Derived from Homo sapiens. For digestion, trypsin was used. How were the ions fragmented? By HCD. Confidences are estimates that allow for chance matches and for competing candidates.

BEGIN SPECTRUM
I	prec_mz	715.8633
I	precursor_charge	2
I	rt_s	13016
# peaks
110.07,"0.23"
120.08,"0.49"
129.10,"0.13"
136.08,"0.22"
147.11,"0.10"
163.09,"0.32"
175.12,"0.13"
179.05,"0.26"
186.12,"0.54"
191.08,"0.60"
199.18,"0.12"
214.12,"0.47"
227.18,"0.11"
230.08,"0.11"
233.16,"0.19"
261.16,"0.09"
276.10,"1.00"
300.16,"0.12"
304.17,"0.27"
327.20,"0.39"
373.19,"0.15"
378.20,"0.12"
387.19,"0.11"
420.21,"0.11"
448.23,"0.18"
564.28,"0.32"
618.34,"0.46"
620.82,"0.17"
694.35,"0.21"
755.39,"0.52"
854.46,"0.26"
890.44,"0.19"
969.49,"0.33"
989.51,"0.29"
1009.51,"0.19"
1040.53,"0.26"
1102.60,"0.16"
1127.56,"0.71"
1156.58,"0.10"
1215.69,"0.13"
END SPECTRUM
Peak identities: 175.12 [y_1 +R], 448.23 [y_3 +WS], 618.34 [y_5 +GI], 755.39 [y_6 +H], 378.20 [y_6 2+], 854.46 [y_7 +V], 969.49 [y_8 +D], 1040.53 [y_9 +A], 1127.56 [y_10 +S], 564.28 [y_10 2+], 620.82 [y_11 2+ +I], 191.08 [b_1 +(carb)-F], 304.17 [b_2 +I], 373.19 [b_3-H2O], 163.09 [a_1], 387.19 [ISAD internal], 110.07 [imm. H], 120.08 [imm. F]
Leading candidate: (carb)-FISADVHGIWSR
Confidence in the match: 99%
Formula: C65H95N19O18
Calculated monoisotopic mass: 1429.7102 Da
Intensity explained: 52%
Bond coverage: 9 of 11
Precursor neutral mass: 1429.712 Da
Residues the ladder does not order: G8-I9, W10-S11
Looks chimeric with: NVLIVEDIIDTGK, charge 2, m/z 714.90; its peaks: 147.11 [y_1], 214.12 [b_2], 327.20 [b_3], 420.21 [y_4], 890.44 [y_8], 989.51 [y_9], 1102.60 [y_10], 1215.69 [y_11]